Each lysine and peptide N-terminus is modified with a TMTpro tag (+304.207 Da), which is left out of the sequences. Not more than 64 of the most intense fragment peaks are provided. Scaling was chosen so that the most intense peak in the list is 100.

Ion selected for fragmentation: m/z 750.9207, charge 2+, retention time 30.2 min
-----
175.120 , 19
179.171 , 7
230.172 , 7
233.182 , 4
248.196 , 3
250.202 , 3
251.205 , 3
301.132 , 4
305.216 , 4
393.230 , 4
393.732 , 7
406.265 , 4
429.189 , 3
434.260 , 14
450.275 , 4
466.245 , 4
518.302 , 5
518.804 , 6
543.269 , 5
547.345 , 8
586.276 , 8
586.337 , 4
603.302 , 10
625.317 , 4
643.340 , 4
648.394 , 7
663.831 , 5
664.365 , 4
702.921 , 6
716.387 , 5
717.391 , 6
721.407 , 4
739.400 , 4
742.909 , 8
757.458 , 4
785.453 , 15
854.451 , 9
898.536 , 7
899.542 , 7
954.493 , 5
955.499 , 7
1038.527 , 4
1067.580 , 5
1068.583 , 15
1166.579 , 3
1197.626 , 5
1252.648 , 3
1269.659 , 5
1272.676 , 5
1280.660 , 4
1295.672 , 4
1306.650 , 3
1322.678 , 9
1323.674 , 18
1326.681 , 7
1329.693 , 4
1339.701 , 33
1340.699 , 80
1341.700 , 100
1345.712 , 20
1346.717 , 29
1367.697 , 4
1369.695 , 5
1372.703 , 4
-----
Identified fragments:
- 175.120: y1 +R
- 466.245: y3 +YQ
- 603.302: y4 +H
- 716.387: y5 +I
- 954.493: y7 +TH
- 1067.580: y8 +I
- 434.260: b1 +E
- 547.345: b2 +I
- 648.394: b3 +T
- 785.453: b4 +H
- 393.230: b4 2+
- 898.536: b5 +I
- 518.302: b6 2+ +H
- 586.276: y4-NH3
- 406.265: a1
- 757.458: a4
- 305.216: whole tag
- 518.804: b6 2+ M+1
- 899.542: b5 M+1
Candidate: EITHIHYQR [0.99]
Monoisotopic mass: 1499.8170 Da
Error: +6.6 ppm
Matched intensity: 23%
Bonds covered: 7 of 8
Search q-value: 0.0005
Protein match: Contactin-1 (Cntn1, P12960)
Order taken from the database: Y7-Q8

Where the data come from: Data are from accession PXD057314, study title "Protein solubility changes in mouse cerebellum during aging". Species of origin: Mus musculus. Recorded for this sample: run type: fraction series; material: cerebellum; fraction: 64. Digest: trypsin. Instrument: Orbitrap Exploris 480; fragmentation: HCD.